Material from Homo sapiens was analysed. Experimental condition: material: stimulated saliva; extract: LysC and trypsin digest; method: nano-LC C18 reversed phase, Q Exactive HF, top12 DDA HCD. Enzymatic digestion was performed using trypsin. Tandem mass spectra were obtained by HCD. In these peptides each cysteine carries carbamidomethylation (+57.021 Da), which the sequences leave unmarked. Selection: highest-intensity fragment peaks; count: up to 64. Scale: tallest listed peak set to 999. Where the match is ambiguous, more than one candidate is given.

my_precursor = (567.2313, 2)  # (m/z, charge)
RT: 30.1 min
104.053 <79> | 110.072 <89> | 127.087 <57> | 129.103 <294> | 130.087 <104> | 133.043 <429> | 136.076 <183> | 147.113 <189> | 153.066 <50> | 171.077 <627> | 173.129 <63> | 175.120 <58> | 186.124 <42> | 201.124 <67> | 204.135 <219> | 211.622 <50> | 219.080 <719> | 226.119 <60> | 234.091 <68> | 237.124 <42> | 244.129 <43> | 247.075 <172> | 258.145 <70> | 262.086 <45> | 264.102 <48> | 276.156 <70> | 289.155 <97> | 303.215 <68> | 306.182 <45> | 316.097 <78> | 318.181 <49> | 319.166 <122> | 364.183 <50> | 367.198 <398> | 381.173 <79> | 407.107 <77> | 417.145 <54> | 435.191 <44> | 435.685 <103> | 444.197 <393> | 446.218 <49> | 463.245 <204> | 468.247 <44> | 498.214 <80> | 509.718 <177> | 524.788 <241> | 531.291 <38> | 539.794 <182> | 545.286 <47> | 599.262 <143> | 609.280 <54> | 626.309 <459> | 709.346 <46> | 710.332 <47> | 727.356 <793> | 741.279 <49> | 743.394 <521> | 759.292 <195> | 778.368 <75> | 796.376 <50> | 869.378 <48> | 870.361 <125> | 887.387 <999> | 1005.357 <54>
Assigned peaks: 147.113 y1 +K | 303.215 y2 +R | 463.245 y3 +C | 626.309 y4 +Y | 727.356 y5 +T | 364.183 y5++ | 887.387 y6 +C | 444.197 y6++ | 509.718 y7++ +M | 247.075 b2 +DM | 407.107 b3 +C | 129.103 y1-H2O | 130.087 y1-NH3 | 446.218 y3-NH3 | 609.280 y4-NH3 | 709.346 y5-H2O | 710.332 y5-NH3 | 869.378 y6-H2O | 870.361 y6-NH3 | 435.191 y6-H2O++ | 435.685 y6-NH3++ | 219.080 a2 | 234.091 int CT-CO | 262.086 int CT | 104.053 Imm-M | 133.043 Imm-C(cam) | 136.076 Imm-Y
Assignment: DMCTYCRK (99%)
Monoisotopic mass: 1132.4464 Da
Bonds covered: 7 of 7
From protein: Sciellin (SCEL, O95171)
Protein's organism: Homo sapiens
Measured neutral mass: 1132.448 Da